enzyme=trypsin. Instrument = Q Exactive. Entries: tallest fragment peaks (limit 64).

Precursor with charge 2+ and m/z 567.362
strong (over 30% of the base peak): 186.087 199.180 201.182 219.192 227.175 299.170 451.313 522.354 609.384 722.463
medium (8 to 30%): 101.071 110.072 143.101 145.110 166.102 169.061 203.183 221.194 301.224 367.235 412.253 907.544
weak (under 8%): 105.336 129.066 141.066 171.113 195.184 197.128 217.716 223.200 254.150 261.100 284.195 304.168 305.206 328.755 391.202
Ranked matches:
  LLGQLSAK(+304.21) | 99%
Modifications: an iTRAQ 8-plex tag on K8; Formula: C44[13C]7H92N13[15N]O14; Intensity explained: 67%; Backbone bonds with an ion: 6 of 7; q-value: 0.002
Explained peaks:
imm. Q 101.071
internal-LG 171.113
internal-GQ 186.087
a2 199.180
b2 227.175
b3 284.195
internal-LGQ 299.170
b4 412.253
y1 451.313
y2 522.354
y3 609.384
y4 722.463
y6 907.544